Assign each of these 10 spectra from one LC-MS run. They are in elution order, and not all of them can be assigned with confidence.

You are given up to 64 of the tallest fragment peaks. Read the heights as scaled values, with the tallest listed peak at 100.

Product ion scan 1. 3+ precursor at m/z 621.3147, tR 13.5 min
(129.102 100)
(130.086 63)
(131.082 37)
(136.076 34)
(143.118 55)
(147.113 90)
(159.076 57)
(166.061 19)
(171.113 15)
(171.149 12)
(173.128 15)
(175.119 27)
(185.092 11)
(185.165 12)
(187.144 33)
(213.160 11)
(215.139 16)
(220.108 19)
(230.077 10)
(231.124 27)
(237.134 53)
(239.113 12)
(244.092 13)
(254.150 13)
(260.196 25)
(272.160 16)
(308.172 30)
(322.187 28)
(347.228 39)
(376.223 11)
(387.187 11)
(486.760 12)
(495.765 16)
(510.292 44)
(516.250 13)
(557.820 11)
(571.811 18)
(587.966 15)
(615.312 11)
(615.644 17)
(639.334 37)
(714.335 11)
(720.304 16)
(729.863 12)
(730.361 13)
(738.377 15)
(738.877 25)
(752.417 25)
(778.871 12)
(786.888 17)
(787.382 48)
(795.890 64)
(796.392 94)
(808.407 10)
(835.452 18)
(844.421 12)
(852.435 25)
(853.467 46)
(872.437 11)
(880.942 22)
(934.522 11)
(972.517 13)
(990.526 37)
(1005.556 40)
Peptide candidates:
1) TGIN[+0.9840]NENKHTIEYSLK | 85%
2) TGINN[+0.9840]ENKHTIEYSLK | 5%
3) TGINNEN[+0.9840]KHTIEYSLK | 5%
The peaks do not settle the modification site.
Species: Acetivibrio thermocellus
Ions assigned (top candidate):
(129.102 100) [y1-H2O+]
(130.086 63) [y1-NH3+]
(131.082 37) [a2+]
(136.076 34) [imm(Y)]
(143.118 55) [internal GI-CO]
(147.113 90) [y1+]
(159.076 57) [b2+]
(166.061 19) [?]
(171.113 15) [internal GI]
(171.149 12) [?]
(173.128 15) [?]
(175.119 27) [?]
(185.092 11) [?]
(185.165 12) [?]
(187.144 33) [internal TI-CO]
(213.160 11) [?]
(215.139 16) [internal TI]
(220.108 19) [?]
(230.077 10) [internal N[+0.9840]N]
(231.124 27) [?]
(237.134 53) [?]
(239.113 12) [internal HT]
(244.092 13) [internal NE]
(254.150 13) [b3-H2O+]
(260.196 25) [y2+]
(272.160 16) [b3+]
(308.172 30) [?]
(322.187 28) [?]
(347.228 39) [y3+]
(376.223 11) [?]
(387.187 11) [b4+]
(486.760 12) [y8-H2O++]
(495.765 16) [y8++]
(510.292 44) [y4+]
(516.250 13) [?]
(557.820 11) [?]
(571.811 18) [?]
(587.966 15) [?]
(615.312 11) [precursor-H2O+++]
(615.644 17) [precursor-NH3+++]
(639.334 37) [y5+]
(714.335 11) [?]
(720.304 16) [?]
(729.863 12) [y12-NH3++]
(730.361 13) [y12-NH3++ isotope]
(738.377 15) [y12++]
(738.877 25) [y12++ isotope]
(752.417 25) [y6+]
(778.871 12) [?]
(786.888 17) [y13-H2O++]
(787.382 48) [y13-NH3++]
(795.890 64) [y13++]
(796.392 94) [y13++ isotope]
(808.407 10) [?]
(835.452 18) [y7-H2O+]
(844.421 12) [?]
(852.435 25) [y14++]
(853.467 46) [y7+]
(872.437 11) [y15-NH3++]
(880.942 22) [y15++]
(934.522 11) [?]
(972.517 13) [y8-H2O+]
(990.526 37) [y8+]
(1005.556 40) [?]

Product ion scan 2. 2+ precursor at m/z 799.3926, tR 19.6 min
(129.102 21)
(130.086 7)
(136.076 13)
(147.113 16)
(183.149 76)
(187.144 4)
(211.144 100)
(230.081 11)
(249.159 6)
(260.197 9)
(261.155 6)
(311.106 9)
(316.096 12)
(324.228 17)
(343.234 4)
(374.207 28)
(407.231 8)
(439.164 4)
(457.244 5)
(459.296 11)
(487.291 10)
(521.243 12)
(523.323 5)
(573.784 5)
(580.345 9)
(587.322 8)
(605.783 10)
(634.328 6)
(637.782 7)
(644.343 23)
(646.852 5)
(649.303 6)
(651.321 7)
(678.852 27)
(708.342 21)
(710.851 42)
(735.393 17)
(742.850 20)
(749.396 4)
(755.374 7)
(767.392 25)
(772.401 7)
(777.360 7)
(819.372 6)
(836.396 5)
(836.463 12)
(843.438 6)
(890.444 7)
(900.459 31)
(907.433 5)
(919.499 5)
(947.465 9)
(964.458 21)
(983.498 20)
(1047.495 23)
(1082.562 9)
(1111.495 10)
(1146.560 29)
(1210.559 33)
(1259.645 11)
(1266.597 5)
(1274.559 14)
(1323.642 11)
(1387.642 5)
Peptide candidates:
1) IPIYM[+15.9949]GAQGPM[+31.9898]MLK | 50%
2) IPIYM[+15.9949]GAQGPMM[+31.9898]LK | 35%
The peaks do not settle the modification site.
Species: Methanothermobacter thermautotrophicus
Ions assigned (top candidate):
(129.102 21) [y1-H2O+]
(130.086 7) [y1-NH3+]
(136.076 13) [imm(Y)]
(147.113 16) [y1+]
(183.149 76) [a2+]
(187.144 4) [?]
(211.144 100) [b2+]
(230.081 11) [?]
(249.159 6) [?]
(260.197 9) [y2+]
(261.155 6) [?]
(311.106 9) [internal YM[+15.9949]]
(316.096 12) [?]
(324.228 17) [b3+]
(343.234 4) [?]
(374.207 28) [y3-NH3+]
(407.231 8) [?]
(439.164 4) [internal YM[+15.9949]GA]
(457.244 5) [?]
(459.296 11) [a4+]
(487.291 10) [b4+]
(521.243 12) [internal PIYM[+15.9949]]
(523.323 5) [?]
(573.784 5) [?]
(580.345 9) [?]
(587.322 8) [?]
(605.783 10) [y11-CH4SO++]
(634.328 6) [b5+]
(637.782 7) [y11++]
(644.343 23) [?]
(646.852 5) [?]
(649.303 6) [internal PIYM[+15.9949]GA]
(651.321 7) [y5+]
(678.852 27) [?]
(708.342 21) [y6+]
(710.851 42) [y13-CH4SO++]
(735.393 17) [?]
(742.850 20) [y13++]
(749.396 4) [?]
(755.374 7) [?]
(767.392 25) [precursor-CH4SO++]
(772.401 7) [?]
(777.360 7) [?]
(819.372 6) [y7-NH3+]
(836.396 5) [y7+]
(836.463 12) [?]
(843.438 6) [?]
(890.444 7) [b8+]
(900.459 31) [?]
(907.433 5) [y8+]
(919.499 5) [?]
(947.465 9) [b9+]
(964.458 21) [y9+]
(983.498 20) [?]
(1047.495 23) [y10-CH4SO+]
(1082.562 9) [?]
(1111.495 10) [y10+]
(1146.560 29) [?]
(1210.559 33) [y11-CH4SO+]
(1259.645 11) [?]
(1266.597 5) [?]
(1274.559 14) [y11+]
(1323.642 11) [y12-CH4SO+]
(1387.642 5) [y12+]

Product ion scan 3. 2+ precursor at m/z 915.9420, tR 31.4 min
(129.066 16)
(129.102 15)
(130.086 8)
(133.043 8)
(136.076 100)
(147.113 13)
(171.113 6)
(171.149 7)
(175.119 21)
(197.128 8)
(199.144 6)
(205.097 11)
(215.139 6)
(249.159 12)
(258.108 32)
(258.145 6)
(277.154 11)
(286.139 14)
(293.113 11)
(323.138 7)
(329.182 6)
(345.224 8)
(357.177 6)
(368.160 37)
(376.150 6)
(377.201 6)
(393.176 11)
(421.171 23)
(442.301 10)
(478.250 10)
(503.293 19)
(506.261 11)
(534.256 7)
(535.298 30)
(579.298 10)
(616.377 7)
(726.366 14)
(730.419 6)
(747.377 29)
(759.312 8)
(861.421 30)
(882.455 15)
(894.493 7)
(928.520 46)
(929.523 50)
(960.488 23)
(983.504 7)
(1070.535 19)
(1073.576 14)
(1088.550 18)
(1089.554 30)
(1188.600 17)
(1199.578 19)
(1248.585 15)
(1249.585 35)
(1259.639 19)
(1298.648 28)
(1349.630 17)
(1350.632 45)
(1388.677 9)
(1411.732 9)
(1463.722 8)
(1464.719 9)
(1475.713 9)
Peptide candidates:
1) FGYLTC[+57.0215]C[+57.0215]PTNLGTGIR picked at isotope +1 | 99%
Species: Acetivibrio thermocellus
Ions assigned:
(129.066 16) [?]
(129.102 15) [?]
(130.086 8) [?]
(133.043 8) [imm(C(cam))]
(136.076 100) [imm(Y)]
(147.113 13) [?]
(171.113 6) [?]
(171.149 7) [?]
(175.119 21) [y1+]
(197.128 8) [?]
(199.144 6) [?]
(205.097 11) [b2+]
(215.139 6) [?]
(249.159 12) [?]
(258.108 32) [?]
(258.145 6) [?]
(277.154 11) [?]
(286.139 14) [?]
(293.113 11) [?]
(323.138 7) [?]
(329.182 6) [internal TNL]
(345.224 8) [y3+]
(357.177 6) [?]
(368.160 37) [b3+]
(376.150 6) [?]
(377.201 6) [?]
(393.176 11) [?]
(421.171 23) [?]
(442.301 10) [?]
(478.250 10) [?]
(503.293 19) [y5+]
(506.261 11) [?]
(534.256 7) [?]
(535.298 30) [?]
(579.298 10) [?]
(616.377 7) [y6+]
(726.366 14) [?]
(730.419 6) [y7+]
(747.377 29) [?]
(759.312 8) [?]
(861.421 30) [?]
(882.455 15) [?]
(894.493 7) [?]
(928.520 46) [y9+]
(929.523 50) [y9+ isotope]
(960.488 23) [?]
(983.504 7) [?]
(1070.535 19) [y10-H2O+]
(1073.576 14) [?]
(1088.550 18) [y10+]
(1089.554 30) [y10+ isotope]
(1188.600 17) [?]
(1199.578 19) [?]
(1248.585 15) [y11+]
(1249.585 35) [y11+ isotope]
(1259.639 19) [?]
(1298.648 28) [?]
(1349.630 17) [y12+]
(1350.632 45) [y12+ isotope]
(1388.677 9) [?]
(1411.732 9) [?]
(1463.722 8) [?]
(1464.719 9) [?]
(1475.713 9) [?]

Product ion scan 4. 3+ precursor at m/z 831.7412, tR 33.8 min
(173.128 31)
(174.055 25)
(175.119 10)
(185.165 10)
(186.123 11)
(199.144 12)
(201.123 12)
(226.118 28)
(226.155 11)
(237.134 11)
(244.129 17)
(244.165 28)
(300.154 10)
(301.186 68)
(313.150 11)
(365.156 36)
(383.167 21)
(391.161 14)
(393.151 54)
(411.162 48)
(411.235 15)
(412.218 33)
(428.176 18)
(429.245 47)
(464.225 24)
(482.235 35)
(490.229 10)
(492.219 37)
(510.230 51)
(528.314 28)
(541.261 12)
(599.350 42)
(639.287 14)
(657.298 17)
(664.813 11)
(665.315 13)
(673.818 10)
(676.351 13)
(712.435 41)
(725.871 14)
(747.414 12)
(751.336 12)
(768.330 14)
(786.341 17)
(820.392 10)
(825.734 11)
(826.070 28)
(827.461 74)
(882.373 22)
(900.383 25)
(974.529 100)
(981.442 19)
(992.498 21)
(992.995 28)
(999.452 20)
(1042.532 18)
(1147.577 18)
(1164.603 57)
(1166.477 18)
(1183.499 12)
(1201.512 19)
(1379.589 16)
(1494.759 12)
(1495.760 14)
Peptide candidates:
1) EGSHVFENVSDKW[+3.9949]FDIAVQGPK | 90%
Species: Coprothermobacter proteolyticus
Ions assigned:
(173.128 31) [?]
(174.055 25) [?]
(175.119 10) [?]
(185.165 10) [?]
(186.123 11) [?]
(199.144 12) [?]
(201.123 12) [?]
(226.118 28) [?]
(226.155 11) [y2-H2O+]
(237.134 11) [internal HV]
(244.129 17) [internal DK]
(244.165 28) [y2+]
(300.154 10) [internal DIA]
(301.186 68) [y3+]
(313.150 11) [?]
(365.156 36) [?]
(383.167 21) [a4+]
(391.161 14) [internal FEN]
(393.151 54) [b4-H2O+]
(411.162 48) [b4+]
(411.235 15) [y4-H2O+]
(412.218 33) [y4-NH3+]
(428.176 18) [?]
(429.245 47) [y4+]
(464.225 24) [?]
(482.235 35) [a5+]
(490.229 10) [internal VFEN]
(492.219 37) [b5-H2O+]
(510.230 51) [b5+]
(528.314 28) [y5+]
(541.261 12) [?]
(599.350 42) [y6+]
(639.287 14) [b6-H2O+]
(657.298 17) [b6+]
(664.813 11) [?]
(665.315 13) [?]
(673.818 10) [?]
(676.351 13) [?]
(712.435 41) [y7+]
(725.871 14) [?]
(747.414 12) [?]
(751.336 12) [b13-H2O++]
(768.330 14) [b7-H2O+]
(786.341 17) [b7+]
(820.392 10) [?]
(825.734 11) [precursor-H2O+++]
(826.070 28) [precursor-NH3+++]
(827.461 74) [y8+]
(882.373 22) [b8-H2O+]
(900.383 25) [b8+]
(974.529 100) [y9+]
(981.442 19) [b9-H2O+]
(992.498 21) [y17++]
(992.995 28) [y17++ isotope]
(999.452 20) [b9+]
(1042.532 18) [?]
(1147.577 18) [y10-NH3+]
(1164.603 57) [y10+]
(1166.477 18) [?]
(1183.499 12) [b11-H2O+]
(1201.512 19) [b11+]
(1379.589 16) [?]
(1494.759 12) [y13+]
(1495.760 14) [y13+ isotope]

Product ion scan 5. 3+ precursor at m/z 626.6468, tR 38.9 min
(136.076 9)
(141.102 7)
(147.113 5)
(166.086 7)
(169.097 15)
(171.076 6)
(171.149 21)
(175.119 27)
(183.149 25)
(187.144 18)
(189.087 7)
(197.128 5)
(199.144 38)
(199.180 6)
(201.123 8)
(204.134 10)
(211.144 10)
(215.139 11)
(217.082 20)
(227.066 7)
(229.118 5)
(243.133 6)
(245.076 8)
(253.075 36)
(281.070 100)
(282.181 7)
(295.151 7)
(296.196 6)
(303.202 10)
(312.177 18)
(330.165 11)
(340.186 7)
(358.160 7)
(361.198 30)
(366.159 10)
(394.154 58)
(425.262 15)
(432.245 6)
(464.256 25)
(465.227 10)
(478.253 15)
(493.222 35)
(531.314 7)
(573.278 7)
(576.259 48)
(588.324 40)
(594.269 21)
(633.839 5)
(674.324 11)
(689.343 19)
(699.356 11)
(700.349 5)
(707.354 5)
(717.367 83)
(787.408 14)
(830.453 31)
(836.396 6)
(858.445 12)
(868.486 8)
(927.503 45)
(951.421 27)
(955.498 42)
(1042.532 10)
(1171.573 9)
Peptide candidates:
1) C[+39.9949]HIVTIEDPIEYLHR | 75%
Ions assigned:
(136.076 9) [imm(Y)]
(141.102 7) [?]
(147.113 5) [?]
(166.086 7) [?]
(169.097 15) [?]
(171.076 6) [?]
(171.149 21) [?]
(175.119 27) [y1+]
(183.149 25) [internal PI-CO]
(187.144 18) [internal TI-CO]
(189.087 7) [?]
(197.128 5) [internal TI-H2O]
(199.144 38) [?]
(199.180 6) [?]
(201.123 8) [internal VT]
(204.134 10) [?]
(211.144 10) [internal PI]
(215.139 11) [internal TI]
(217.082 20) [internal ED-CO]
(227.066 7) [internal ED-H2O]
(229.118 5) [?]
(243.133 6) [internal IE]
(245.076 8) [internal ED]
(253.075 36) [a2+]
(281.070 100) [b2+]
(282.181 7) [?]
(295.151 7) [y2-NH3+]
(296.196 6) [?]
(303.202 10) [?]
(312.177 18) [y2+]
(330.165 11) [?]
(340.186 7) [internal PIE]
(358.160 7) [internal IED]
(361.198 30) [?]
(366.159 10) [a3+]
(394.154 58) [b3+]
(425.262 15) [y3+]
(432.245 6) [?]
(464.256 25) [y7++]
(465.227 10) [a4+]
(478.253 15) [?]
(493.222 35) [b4+]
(531.314 7) [?]
(573.278 7) [?]
(576.259 48) [b5-H2O+]
(588.324 40) [y4+]
(594.269 21) [b5+]
(633.839 5) [?]
(674.324 11) [?]
(689.343 19) [b6-H2O+]
(699.356 11) [y5-H2O+]
(700.349 5) [?]
(707.354 5) [b6+]
(717.367 83) [y5+]
(787.408 14) [?]
(830.453 31) [y6+]
(836.396 6) [b7+]
(858.445 12) [?]
(868.486 8) [?]
(927.503 45) [y7+]
(951.421 27) [b8+]
(955.498 42) [?]
(1042.532 10) [y8+]
(1171.573 9) [y9+]

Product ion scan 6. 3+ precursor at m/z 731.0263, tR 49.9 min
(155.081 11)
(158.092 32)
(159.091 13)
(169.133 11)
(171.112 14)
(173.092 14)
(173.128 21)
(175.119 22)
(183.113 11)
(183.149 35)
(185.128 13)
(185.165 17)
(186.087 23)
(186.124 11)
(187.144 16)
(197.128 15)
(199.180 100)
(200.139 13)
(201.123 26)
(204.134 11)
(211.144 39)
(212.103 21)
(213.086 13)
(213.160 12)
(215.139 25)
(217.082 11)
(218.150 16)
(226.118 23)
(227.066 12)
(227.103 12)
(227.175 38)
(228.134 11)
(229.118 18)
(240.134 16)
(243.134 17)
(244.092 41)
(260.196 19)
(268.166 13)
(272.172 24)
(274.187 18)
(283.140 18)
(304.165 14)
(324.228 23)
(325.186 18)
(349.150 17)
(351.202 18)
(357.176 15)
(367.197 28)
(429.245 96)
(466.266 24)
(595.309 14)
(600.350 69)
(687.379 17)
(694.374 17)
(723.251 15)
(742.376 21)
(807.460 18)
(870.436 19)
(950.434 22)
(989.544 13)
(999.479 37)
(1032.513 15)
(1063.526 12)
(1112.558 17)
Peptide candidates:
1) LIAENELLPLNFDNIPNAK + an iron(III) ion in place of three protons (+52.911 Da) (site open) | 40%
Ions assigned:
(155.081 11) [?]
(158.092 32) [?]
(159.091 13) [?]
(169.133 11) [?]
(171.112 14) [?]
(173.092 14) [?]
(173.128 21) [?]
(175.119 22) [?]
(183.113 11) [?]
(183.149 35) [?]
(185.128 13) [?]
(185.165 17) [?]
(186.087 23) [?]
(186.124 11) [?]
(187.144 16) [?]
(197.128 15) [?]
(199.180 100) [a2+]
(200.139 13) [y2-H2O+]
(201.123 26) [y2-NH3+]
(204.134 11) [?]
(211.144 39) [?]
(212.103 21) [?]
(213.086 13) [?]
(213.160 12) [?]
(215.139 25) [?]
(217.082 11) [?]
(218.150 16) [y2+]
(226.118 23) [?]
(227.066 12) [?]
(227.103 12) [?]
(227.175 38) [b2+]
(228.134 11) [?]
(229.118 18) [?]
(240.134 16) [?]
(243.134 17) [?]
(244.092 41) [?]
(260.196 19) [?]
(268.166 13) [?]
(272.172 24) [?]
(274.187 18) [?]
(283.140 18) [internal PNA]
(304.165 14) [?]
(324.228 23) [internal LLP]
(325.186 18) [internal PLN]
(349.150 17) [?]
(351.202 18) [?]
(357.176 15) [internal NEL]
(367.197 28) [?]
(429.245 96) [y4+]
(466.266 24) [?]
(595.309 14) [?]
(600.350 69) [?]
(687.379 17) [?]
(694.374 17) [?]
(723.251 15) [b6+]
(742.376 21) [?]
(807.460 18) [?]
(870.436 19) [?]
(950.434 22) [?]
(989.544 13) [?]
(999.479 37) [?]
(1032.513 15) [y9+]
(1063.526 12) [?]
(1112.558 17) [?]

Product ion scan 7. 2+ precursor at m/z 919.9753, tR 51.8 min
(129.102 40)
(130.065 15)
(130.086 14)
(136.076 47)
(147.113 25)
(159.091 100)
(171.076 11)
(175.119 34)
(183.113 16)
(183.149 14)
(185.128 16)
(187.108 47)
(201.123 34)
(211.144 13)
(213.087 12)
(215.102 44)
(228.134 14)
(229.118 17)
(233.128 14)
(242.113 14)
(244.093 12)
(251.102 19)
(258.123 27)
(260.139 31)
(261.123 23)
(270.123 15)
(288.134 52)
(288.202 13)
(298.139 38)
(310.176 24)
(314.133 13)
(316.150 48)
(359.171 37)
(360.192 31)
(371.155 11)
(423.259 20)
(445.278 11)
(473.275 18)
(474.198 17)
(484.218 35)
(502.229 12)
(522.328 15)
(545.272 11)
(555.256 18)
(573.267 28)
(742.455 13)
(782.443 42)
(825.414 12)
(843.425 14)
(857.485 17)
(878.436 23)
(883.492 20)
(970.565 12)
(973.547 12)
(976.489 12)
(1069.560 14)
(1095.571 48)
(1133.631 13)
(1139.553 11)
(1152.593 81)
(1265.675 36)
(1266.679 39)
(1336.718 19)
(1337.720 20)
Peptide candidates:
1) DVQDTFYIN[+0.9840]NNILLR | 75%
Ions assigned:
(129.102 40) [?]
(130.065 15) [?]
(130.086 14) [?]
(136.076 47) [imm(Y)]
(147.113 25) [?]
(159.091 100) [?]
(171.076 11) [?]
(175.119 34) [y1+]
(183.113 16) [?]
(183.149 14) [?]
(185.128 16) [?]
(187.108 47) [a2+]
(201.123 34) [?]
(211.144 13) [?]
(213.087 12) [?]
(215.102 44) [b2+]
(228.134 14) [?]
(229.118 17) [?]
(233.128 14) [?]
(242.113 14) [?]
(244.093 12) [?]
(251.102 19) [?]
(258.123 27) [?]
(260.139 31) [?]
(261.123 23) [?]
(270.123 15) [?]
(288.134 52) [?]
(288.202 13) [y2+]
(298.139 38) [?]
(310.176 24) [?]
(314.133 13) [?]
(316.150 48) [?]
(359.171 37) [?]
(360.192 31) [?]
(371.155 11) [?]
(423.259 20) [?]
(445.278 11) [?]
(473.275 18) [?]
(474.198 17) [?]
(484.218 35) [?]
(502.229 12) [?]
(522.328 15) [?]
(545.272 11) [?]
(555.256 18) [?]
(573.267 28) [?]
(742.455 13) [y6+]
(782.443 42) [?]
(825.414 12) [?]
(843.425 14) [?]
(857.485 17) [y7+]
(878.436 23) [?]
(883.492 20) [?]
(970.565 12) [y8+]
(973.547 12) [?]
(976.489 12) [?]
(1069.560 14) [?]
(1095.571 48) [?]
(1133.631 13) [y9+]
(1139.553 11) [?]
(1152.593 81) [?]
(1265.675 36) [?]
(1266.679 39) [?]
(1336.718 19) [?]
(1337.720 20) [?]

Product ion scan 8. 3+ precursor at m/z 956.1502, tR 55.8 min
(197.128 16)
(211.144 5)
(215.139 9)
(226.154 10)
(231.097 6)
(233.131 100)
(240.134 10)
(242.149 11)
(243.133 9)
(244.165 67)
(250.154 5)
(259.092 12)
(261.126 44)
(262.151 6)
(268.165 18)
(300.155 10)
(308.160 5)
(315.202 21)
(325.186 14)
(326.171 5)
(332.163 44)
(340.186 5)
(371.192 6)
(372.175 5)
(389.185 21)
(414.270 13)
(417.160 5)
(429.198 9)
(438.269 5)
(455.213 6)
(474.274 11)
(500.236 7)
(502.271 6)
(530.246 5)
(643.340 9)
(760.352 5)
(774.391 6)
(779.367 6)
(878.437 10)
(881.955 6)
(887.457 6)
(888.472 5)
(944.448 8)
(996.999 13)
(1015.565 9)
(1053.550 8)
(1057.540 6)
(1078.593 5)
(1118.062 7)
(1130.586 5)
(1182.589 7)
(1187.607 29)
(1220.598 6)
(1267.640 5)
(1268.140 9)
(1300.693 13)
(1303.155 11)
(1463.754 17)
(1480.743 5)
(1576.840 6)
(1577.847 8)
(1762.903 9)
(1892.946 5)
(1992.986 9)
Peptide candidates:
1) M[+15.9949]IAGLEEITEGELYIGDKLMNDVAPK picked at isotope +1 | 99%
Species: Thermoclostridium stercorarium
Ions assigned:
(197.128 16) [b2-CH4SO+]
(211.144 5) [?]
(215.139 9) [internal IT]
(226.154 10) [y2-H2O+]
(231.097 6) [internal TE]
(233.131 100) [a2+]
(240.134 10) [?]
(242.149 11) [internal IAG]
(243.133 9) [internal LE]
(244.165 67) [y2+]
(250.154 5) [?]
(259.092 12) [internal EE]
(261.126 44) [b2+]
(262.151 6) [?]
(268.165 18) [b3-CH4SO+]
(300.155 10) [internal GLE]
(308.160 5) [?]
(315.202 21) [y3+]
(325.186 14) [b4-CH4SO+]
(326.171 5) [?]
(332.163 44) [b3+]
(340.186 5) [?]
(371.192 6) [internal AGLE]
(372.175 5) [internal LEE]
(389.185 21) [b4+]
(414.270 13) [y4+]
(417.160 5) [internal TEGE]
(429.198 9) [internal GLEE]
(438.269 5) [b5-CH4SO+]
(455.213 6) [?]
(474.274 11) [a5+]
(500.236 7) [?]
(502.271 6) [b5+]
(530.246 5) [?]
(643.340 9) [y6+]
(760.352 5) [b7+]
(774.391 6) [?]
(779.367 6) [?]
(878.437 10) [?]
(881.955 6) [y16++]
(887.457 6) [y8+]
(888.472 5) [?]
(944.448 8) [?]
(996.999 13) [y18++]
(1015.565 9) [y9+]
(1053.550 8) [y19++]
(1057.540 6) [?]
(1078.593 5) [?]
(1118.062 7) [y20++]
(1130.586 5) [y10+]
(1182.589 7) [y21++]
(1187.607 29) [y11+]
(1220.598 6) [?]
(1267.640 5) [y23++]
(1268.140 9) [y23++ isotope]
(1300.693 13) [y12+]
(1303.155 11) [y24++]
(1463.754 17) [y13+]
(1480.743 5) [?]
(1576.840 6) [y14+]
(1577.847 8) [y14+ isotope]
(1762.903 9) [y16+]
(1892.946 5) [?]
(1992.986 9) [y18+]

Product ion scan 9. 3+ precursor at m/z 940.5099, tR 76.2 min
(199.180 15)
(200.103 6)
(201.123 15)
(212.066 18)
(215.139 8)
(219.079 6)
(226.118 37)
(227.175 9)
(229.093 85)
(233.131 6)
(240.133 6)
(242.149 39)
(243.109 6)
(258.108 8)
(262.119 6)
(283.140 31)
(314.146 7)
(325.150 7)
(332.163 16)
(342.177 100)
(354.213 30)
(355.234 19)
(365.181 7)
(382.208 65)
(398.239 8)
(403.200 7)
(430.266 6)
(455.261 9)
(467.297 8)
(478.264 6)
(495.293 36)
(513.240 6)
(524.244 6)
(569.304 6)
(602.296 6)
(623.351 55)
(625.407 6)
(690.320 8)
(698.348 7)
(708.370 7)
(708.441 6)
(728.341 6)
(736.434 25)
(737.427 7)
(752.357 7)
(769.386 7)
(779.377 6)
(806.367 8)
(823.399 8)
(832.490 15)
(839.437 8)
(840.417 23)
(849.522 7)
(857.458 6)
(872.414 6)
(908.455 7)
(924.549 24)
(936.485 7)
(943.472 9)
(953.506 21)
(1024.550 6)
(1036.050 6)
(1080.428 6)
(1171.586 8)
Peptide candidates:
1) NNILNQ[+0.9840]AAIAM[+15.9949]LAQANQVPQGVLQLLG | 85%
2) NNILN[+0.9840]QAAIAM[+15.9949]LAQANQVPQGVLQLLG | 5%
The peaks do not settle the modification site.
Species: Acetivibrio thermocellus
Ions assigned (top candidate):
(199.180 15) [?]
(200.103 6) [?]
(201.123 15) [?]
(212.066 18) [b2-NH3+]
(215.139 8) [?]
(219.079 6) [?]
(226.118 37) [?]
(227.175 9) [?]
(229.093 85) [b2+]
(233.131 6) [?]
(240.133 6) [?]
(242.149 39) [?]
(243.109 6) [?]
(258.108 8) [?]
(262.119 6) [?]
(283.140 31) [internal PQG]
(314.146 7) [internal QAN]
(325.150 7) [b3-NH3+]
(332.163 16) [internal IAM[+15.9949]]
(342.177 100) [b3+]
(354.213 30) [?]
(355.234 19) [internal LQL]
(365.181 7) [?]
(382.208 65) [internal VPQG]
(398.239 8) [internal QGVL]
(403.200 7) [internal AIAM[+15.9949]]
(430.266 6) [y4+]
(455.261 9) [b4+]
(467.297 8) [?]
(478.264 6) [?]
(495.293 36) [internal PQGVL]
(513.240 6) [?]
(524.244 6) [?]
(569.304 6) [b5+]
(602.296 6) [?]
(623.351 55) [internal PQGVLQ]
(625.407 6) [?]
(690.320 8) [?]
(698.348 7) [b6+]
(708.370 7) [?]
(708.441 6) [?]
(728.341 6) [?]
(736.434 25) [?]
(737.427 7) [?]
(752.357 7) [b7-NH3+]
(769.386 7) [b7+]
(779.377 6) [?]
(806.367 8) [?]
(823.399 8) [b8-NH3+]
(832.490 15) [?]
(839.437 8) [?]
(840.417 23) [b8+]
(849.522 7) [?]
(857.458 6) [?]
(872.414 6) [?]
(908.455 7) [?]
(924.549 24) [y9+]
(936.485 7) [b9-NH3+]
(943.472 9) [?]
(953.506 21) [b9+]
(1024.550 6) [b10+]
(1036.050 6) [?]
(1080.428 6) [?]
(1171.586 8) [b11+]

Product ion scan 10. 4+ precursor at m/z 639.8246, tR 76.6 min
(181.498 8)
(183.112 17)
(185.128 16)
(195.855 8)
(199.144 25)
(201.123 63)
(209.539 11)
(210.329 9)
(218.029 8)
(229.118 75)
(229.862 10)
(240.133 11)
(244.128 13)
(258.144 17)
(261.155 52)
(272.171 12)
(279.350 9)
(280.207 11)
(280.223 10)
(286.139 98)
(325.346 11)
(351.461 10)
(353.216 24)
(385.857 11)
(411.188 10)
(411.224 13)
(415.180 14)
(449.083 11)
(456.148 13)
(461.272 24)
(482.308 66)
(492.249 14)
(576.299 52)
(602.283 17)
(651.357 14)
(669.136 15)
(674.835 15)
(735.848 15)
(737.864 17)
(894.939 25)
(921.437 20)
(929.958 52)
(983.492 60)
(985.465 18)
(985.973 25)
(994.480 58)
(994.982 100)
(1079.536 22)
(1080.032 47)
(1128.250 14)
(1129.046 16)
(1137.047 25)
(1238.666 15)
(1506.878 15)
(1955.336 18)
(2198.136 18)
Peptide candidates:
1) AVIDGLEADVVTLALAYDIDSINK and a calcium ion in place of two protons (+37.947 Da), position not fixed by the fragments | 40%
Ions assigned:
(181.498 8) [?]
(183.112 17) [?]
(185.128 16) [?]
(195.855 8) [?]
(199.144 25) [?]
(201.123 63) [?]
(209.539 11) [?]
(210.329 9) [?]
(218.029 8) [?]
(229.118 75) [?]
(229.862 10) [?]
(240.133 11) [?]
(244.128 13) [y2-NH3+]
(258.144 17) [?]
(261.155 52) [y2+]
(272.171 12) [?]
(279.350 9) [?]
(280.207 11) [?]
(280.223 10) [?]
(286.139 98) [internal IDG]
(325.346 11) [?]
(351.461 10) [?]
(353.216 24) [?]
(385.857 11) [?]
(411.188 10) [?]
(411.224 13) [?]
(415.180 14) [internal DGLE]
(449.083 11) [?]
(456.148 13) [?]
(461.272 24) [y4+]
(482.308 66) [?]
(492.249 14) [?]
(576.299 52) [y5+]
(602.283 17) [?]
(651.357 14) [?]
(669.136 15) [?]
(674.835 15) [?]
(735.848 15) [?]
(737.864 17) [y13++]
(894.939 25) [?]
(921.437 20) [y17-NH3++]
(929.958 52) [y17++]
(983.492 60) [?]
(985.465 18) [?]
(985.973 25) [y18-NH3++]
(994.480 58) [y18++]
(994.982 100) [y18++ isotope]
(1079.536 22) [y20++]
(1080.032 47) [y20++ isotope]
(1128.250 14) [?]
(1129.046 16) [?]
(1137.047 25) [y21++]
(1238.666 15) [?]
(1506.878 15) [?]
(1955.336 18) [?]
(2198.136 18) [?]

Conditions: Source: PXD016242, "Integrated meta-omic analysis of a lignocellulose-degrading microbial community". Digestion: trypsin. The spectra come from Q Exactive, and fragmentation was by HCD.